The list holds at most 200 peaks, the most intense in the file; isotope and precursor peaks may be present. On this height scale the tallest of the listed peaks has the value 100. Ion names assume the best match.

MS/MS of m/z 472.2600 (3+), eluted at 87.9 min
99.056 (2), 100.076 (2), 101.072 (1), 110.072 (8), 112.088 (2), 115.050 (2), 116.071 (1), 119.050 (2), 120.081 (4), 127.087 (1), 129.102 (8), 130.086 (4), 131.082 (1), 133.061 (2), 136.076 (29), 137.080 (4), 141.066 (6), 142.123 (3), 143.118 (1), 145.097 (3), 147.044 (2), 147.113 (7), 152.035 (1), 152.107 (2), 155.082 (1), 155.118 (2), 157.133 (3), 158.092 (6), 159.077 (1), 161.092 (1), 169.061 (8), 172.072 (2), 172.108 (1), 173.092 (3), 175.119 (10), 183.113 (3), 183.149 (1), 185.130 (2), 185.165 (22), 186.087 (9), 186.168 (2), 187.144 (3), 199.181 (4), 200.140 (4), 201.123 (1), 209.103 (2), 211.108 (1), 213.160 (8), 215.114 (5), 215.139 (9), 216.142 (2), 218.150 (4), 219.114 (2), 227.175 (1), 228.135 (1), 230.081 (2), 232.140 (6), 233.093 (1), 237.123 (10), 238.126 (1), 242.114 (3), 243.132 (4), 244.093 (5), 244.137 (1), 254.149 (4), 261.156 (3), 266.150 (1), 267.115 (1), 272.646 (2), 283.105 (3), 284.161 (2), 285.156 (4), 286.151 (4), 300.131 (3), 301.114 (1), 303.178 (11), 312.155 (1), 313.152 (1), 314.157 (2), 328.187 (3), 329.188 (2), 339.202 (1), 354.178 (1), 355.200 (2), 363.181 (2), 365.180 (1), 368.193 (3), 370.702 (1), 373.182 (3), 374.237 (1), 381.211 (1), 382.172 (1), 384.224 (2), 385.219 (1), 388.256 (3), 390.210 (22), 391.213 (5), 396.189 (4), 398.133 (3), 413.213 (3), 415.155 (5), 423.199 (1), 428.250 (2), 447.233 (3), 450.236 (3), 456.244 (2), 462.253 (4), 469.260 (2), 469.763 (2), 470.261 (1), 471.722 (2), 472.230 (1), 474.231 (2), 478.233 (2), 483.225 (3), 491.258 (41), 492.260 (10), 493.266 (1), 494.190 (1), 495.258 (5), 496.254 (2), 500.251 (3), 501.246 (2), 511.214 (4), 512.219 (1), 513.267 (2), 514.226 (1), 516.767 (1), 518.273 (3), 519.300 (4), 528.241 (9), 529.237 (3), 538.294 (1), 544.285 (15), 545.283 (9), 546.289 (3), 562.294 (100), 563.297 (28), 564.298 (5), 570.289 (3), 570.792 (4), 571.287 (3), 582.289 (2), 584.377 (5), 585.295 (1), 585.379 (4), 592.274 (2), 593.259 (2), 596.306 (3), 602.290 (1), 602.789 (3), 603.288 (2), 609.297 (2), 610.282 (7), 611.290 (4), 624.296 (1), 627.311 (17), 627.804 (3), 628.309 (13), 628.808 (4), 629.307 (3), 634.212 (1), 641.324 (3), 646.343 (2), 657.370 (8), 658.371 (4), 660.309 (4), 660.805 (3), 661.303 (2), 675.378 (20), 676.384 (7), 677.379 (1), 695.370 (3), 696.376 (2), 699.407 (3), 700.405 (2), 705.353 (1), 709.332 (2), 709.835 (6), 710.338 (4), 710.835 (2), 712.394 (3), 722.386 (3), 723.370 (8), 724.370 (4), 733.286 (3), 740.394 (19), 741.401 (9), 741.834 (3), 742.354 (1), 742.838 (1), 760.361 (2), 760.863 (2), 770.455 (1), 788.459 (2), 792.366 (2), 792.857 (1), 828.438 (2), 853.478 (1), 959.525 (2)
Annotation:
imm(Q): 101.072
imm(R-NH3): 112.088
internal SA-CO: 131.082
internal SA-H2O: 141.066
internal AT-CO: 145.097
internal AT-H2O: 155.082
internal IA-CO: 157.133
y1-NH3: 158.092
internal SA: 159.077
internal GN: 172.072
internal AT: 173.092
y1: 175.119
internal IA: 185.130
a2: 185.165
internal QG: 186.087
a2 iso1: 186.168
internal II-CO: 199.181
internal NI-CO: 200.140
b2: 213.160
y2-NH3: 215.114
internal II: 227.175
internal NI: 228.135
y2: 232.140
internal DQ: 244.093
y6-H2O^2+: 272.646
internal GNI: 285.156
y3-NH3: 286.151
internal QGN: 300.131
internal DQG: 301.114
y3: 303.178
b3: 328.187
y4-NH3: 373.182
y4: 390.210
y4 iso1: 391.213
internal QGNI: 413.213
internal DQGN: 415.155
a4: 428.250
b4: 456.244
y5-NH3: 474.231
y5: 491.258
y5 iso1: 492.260
y5 iso2: 493.266
b5-H2O: 495.258
b5: 513.267
y6-H2O: 544.285
y6: 562.294
y6 iso1: 563.297
y6 iso2: 564.298
b6-H2O: 609.297
b6-NH3: 610.282
b6-NH3 iso1: 611.290
b6: 627.311
b6 iso1: 628.309
b6 iso2: 629.307
y7-H2O: 657.370
y7-H2O iso1: 658.371
y7: 675.378
y7 iso1: 676.384
b7-H2O: 722.386
b7-NH3: 723.370
b7-NH3 iso1: 724.370
b7: 740.394
b7 iso1: 741.401
y8-H2O: 770.455
y8: 788.459
b8: 853.478
y10: 959.525
ID: VLDQGNIIATSAGR
How sure: 99%
Mods: none; Explained intensity: 59%; Bonds covered: 12 of 13; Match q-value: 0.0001; Source protein: Bifunctional DNA-directed RNA polymerase subunit beta-beta' (rpoBC, O25806); Protein positions: 1939-1952

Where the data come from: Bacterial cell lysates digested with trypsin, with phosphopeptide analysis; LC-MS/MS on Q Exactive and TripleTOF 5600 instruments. Sample details: organism: Helicobacter pylori. The protease used was trypsin.